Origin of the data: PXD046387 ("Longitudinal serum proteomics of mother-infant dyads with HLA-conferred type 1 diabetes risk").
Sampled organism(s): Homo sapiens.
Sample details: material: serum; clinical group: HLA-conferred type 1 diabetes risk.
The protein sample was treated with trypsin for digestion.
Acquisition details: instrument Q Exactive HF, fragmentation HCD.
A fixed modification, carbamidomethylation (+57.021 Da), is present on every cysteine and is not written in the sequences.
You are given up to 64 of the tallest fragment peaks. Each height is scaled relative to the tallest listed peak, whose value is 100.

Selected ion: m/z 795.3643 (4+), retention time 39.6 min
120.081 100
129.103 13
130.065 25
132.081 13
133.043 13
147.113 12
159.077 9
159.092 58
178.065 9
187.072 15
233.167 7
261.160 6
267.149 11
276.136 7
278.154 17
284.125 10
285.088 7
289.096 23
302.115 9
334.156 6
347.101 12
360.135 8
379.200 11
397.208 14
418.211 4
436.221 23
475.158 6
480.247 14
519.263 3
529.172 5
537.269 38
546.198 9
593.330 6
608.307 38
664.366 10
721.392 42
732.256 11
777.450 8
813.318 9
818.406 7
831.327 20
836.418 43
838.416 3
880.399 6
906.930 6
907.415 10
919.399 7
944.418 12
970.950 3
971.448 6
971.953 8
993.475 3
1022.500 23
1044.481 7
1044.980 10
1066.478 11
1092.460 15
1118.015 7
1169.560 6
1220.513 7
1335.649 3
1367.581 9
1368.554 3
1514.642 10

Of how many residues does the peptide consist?
Residue count: 27.

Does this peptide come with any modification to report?
No, there is none to report.

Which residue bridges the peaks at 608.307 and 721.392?
A difference of 113.085 is observed; it matches leucine or isoleucine (L/I), residue mass 113.084.

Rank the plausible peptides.
GECQAEGVLFFQGDREWFWDLATGTMK (high)

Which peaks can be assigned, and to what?
immonium F	120.081
y1-H2O	129.103
immonium C(cam)	133.043
y1	147.113
a2	159.077
immonium W	159.092
b2	187.072
internal LF-CO	233.167
internal LF	261.160
internal FQ	276.136
y2	278.154
internal CQ	289.096
internal WD	302.115
internal WF	334.156
b3	347.101
internal CQA	360.135
y3	379.200
y4-H2O	418.211
y4	436.221
b4	475.158
y5-H2O	519.263
b5-NH3	529.172
y5	537.269
b5	546.198
y6	608.307
y7	721.392
b7	732.256
b8-H2O	813.318
y8-H2O	818.406
b8	831.327
y8	836.418
y15++	906.930
b9	944.418
y16++	970.950
y16++ isotope	971.448
y16++ 2nd isotope	971.953
y9	1022.500
y17++	1044.481
y17++ isotope	1044.980
y18++	1118.015
y10	1169.560
b20-H2O++	1220.513

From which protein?
Hemopexin (HPX, P02790), residues 152 to 178.

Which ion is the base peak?
It is immonium F at m/z 120.081: the immonium ion of phenylalanine.